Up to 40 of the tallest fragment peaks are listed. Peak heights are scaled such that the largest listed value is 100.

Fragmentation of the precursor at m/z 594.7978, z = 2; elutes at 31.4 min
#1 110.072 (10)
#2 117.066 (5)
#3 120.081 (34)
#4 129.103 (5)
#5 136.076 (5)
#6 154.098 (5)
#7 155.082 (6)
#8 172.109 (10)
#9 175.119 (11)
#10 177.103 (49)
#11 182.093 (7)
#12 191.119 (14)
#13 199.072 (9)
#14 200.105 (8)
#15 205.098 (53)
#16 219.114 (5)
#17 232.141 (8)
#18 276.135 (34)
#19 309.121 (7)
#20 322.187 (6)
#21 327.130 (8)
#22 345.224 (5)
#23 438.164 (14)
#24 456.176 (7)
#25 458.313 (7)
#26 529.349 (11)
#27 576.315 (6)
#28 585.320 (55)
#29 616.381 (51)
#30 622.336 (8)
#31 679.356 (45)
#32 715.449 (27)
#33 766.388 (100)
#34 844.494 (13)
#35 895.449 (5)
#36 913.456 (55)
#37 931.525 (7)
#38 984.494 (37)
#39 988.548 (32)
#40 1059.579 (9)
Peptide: GFAFSGSNVFR
How sure: almost certain
Molecular formula: C55H77N15O15; Calculated monoisotopic mass: 1187.5724 Da; Precursor mass error: +7.3 ppm; Matched intensity: 58%; Source protein: Oxidoreductase, 2-nitropropane dioxygenase family (DVU_2064, Q72AD3); Position in protein: 332-342; Species: Nitratidesulfovibrio vulgaris; Measured neutral mass: 1187.581 Da; Stretches of unproven order: G1-F2, S7-V9
Peak identities:
#1 110.072 (10) n/a
#2 117.066 (5) n/a
#3 120.081 (34) immonium F
#4 129.103 (5) n/a
#5 136.076 (5) n/a
#6 154.098 (5) n/a
#7 155.082 (6) n/a
#8 172.109 (10) n/a
#9 175.119 (11) y_1
#10 177.103 (49) a_2
#11 182.093 (7) n/a
#12 191.119 (14) FA-CO internal
#13 199.072 (9) n/a
#14 200.105 (8) n/a
#15 205.098 (53) b_2
#16 219.114 (5) FA internal
#17 232.141 (8) n/a
#18 276.135 (34) b_3
#19 309.121 (7) n/a
#20 322.187 (6) y_2
#21 327.130 (8) n/a
#22 345.224 (5) n/a
#23 438.164 (14) n/a
#24 456.176 (7) n/a
#25 458.313 (7) n/a
#26 529.349 (11) n/a
#27 576.315 (6) n/a
#28 585.320 (55) n/a
#29 616.381 (51) n/a
#30 622.336 (8) y_5
#31 679.356 (45) y_6
#32 715.449 (27) n/a
#33 766.388 (100) y_7
#34 844.494 (13) n/a
#35 895.449 (5) y_8-H2O
#36 913.456 (55) y_8
#37 931.525 (7) n/a
#38 984.494 (37) y_9
#39 988.548 (32) n/a
#40 1059.579 (9) n/a

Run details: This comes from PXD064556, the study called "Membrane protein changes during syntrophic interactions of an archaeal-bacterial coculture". Species listed for the study: Nitratidesulfovibrio vulgaris str. Hildenborough and Methanococcus maripaludis S2. The sample: material: whole cells; medium: CCMA medium, anaerobic, 37 °C; time: stationary phase. The enzyme used for digestion was trypsin. MS2 spectra: HCD, acquired on Orbitrap Exploris 480.